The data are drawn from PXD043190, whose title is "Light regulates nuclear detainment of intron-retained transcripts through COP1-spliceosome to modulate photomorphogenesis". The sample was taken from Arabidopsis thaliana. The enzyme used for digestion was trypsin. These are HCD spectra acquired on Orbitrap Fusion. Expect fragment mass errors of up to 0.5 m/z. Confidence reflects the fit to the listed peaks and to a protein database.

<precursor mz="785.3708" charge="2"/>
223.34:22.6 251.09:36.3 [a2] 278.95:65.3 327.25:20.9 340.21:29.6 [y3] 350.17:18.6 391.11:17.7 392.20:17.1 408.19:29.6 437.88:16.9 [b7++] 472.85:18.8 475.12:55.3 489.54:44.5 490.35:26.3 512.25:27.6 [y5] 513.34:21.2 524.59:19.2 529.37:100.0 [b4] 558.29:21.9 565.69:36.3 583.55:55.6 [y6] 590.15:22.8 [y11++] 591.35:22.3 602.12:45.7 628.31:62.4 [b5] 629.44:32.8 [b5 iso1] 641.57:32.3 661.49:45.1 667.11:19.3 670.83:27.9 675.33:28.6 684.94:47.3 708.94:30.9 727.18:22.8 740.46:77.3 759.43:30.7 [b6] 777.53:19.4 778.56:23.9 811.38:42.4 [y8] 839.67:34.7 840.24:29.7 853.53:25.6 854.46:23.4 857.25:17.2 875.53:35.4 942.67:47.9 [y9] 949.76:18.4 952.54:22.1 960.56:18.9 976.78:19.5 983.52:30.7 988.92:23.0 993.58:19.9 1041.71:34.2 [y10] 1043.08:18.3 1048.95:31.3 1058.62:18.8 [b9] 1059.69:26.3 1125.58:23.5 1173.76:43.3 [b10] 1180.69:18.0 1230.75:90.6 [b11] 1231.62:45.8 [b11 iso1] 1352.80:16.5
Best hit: DYIHVMDLADGHIA
ID confidence: 99%
Runners-up: -
Modifications: none | Formula: C69H104N18O22S | Calculated mass: 1568.7293 Da | Precursor mass error: -1.5 ppm | Share of listed intensity explained: 36% | Measured neutral mass: 1568.727 Da